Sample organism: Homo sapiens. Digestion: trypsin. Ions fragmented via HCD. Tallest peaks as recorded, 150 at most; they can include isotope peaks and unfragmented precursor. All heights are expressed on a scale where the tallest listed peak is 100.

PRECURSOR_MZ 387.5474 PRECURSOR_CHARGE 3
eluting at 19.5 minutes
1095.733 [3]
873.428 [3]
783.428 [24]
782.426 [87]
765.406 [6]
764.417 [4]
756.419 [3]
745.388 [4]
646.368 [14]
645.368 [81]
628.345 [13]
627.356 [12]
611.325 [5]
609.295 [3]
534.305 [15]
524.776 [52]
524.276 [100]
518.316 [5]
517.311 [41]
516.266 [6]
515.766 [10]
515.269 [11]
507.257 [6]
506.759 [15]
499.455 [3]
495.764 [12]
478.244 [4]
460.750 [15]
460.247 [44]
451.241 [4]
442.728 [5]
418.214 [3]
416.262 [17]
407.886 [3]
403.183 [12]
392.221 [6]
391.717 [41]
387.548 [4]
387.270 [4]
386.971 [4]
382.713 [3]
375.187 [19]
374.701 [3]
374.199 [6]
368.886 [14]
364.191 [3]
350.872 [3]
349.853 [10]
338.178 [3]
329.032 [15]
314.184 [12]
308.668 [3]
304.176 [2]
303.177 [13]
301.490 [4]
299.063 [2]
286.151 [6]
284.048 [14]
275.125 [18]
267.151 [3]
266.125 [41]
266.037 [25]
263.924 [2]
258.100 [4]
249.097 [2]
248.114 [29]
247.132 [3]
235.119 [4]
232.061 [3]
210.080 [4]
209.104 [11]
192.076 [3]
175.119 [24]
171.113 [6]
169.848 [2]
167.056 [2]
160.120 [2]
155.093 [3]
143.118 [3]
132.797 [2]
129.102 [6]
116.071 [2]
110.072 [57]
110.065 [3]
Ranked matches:
1. LGAHHQTLQR, 0.99
PTMs: none; Formula: C49H81N19O14; Theoretical neutral mass: 1159.6210 Da; Precursor mass error: -0.6 ppm; Bonds covered: 9 of 9; Source protein: Carbonic anhydrase 5A, mitochondrial (CA5A, P35218); Residues: 186-195; Organism: Homo sapiens; Measured neutral mass: 1159.620 Da
Fragment ions: 524.276 is y9++, 782.426 is y6+, 645.368 is y5+, 110.072 is imm(H), 524.776 is y9++ 13C, 460.247 is y7++, 266.125 is internal HQ, 391.717 is y6++, 517.311 is y4+, 783.428 is y6+ 13C, 175.119 is y1+, 275.125 is internal HH, 416.262 is y3+, 460.750 is y7++ 13C, 646.368 is y5+ 13C, 628.345 is y5-NH3+, 303.177 is y2+, 403.183 is internal HHQ, 495.764 is y8++, 314.184 is y5-H2O++, 627.356 is y5-H2O+, 515.269 is y9-H2O++, 209.104 is internal AH, 349.853 is y9+++, 515.766 is y9-H2O++ 13C, 171.113 is b2+, 516.266 is y9-H2O++ 13C2, 286.151 is y2-NH3+, 765.406 is y6-NH3+, 392.221 is y6++ 13C, 518.316 is y4+ 13C, 387.548 is precursor+++, 451.241 is y7-H2O++, 764.417 is y6-H2O+, 143.118 is a2+, 382.713 is y6-H2O++, 247.132 is internal HH-CO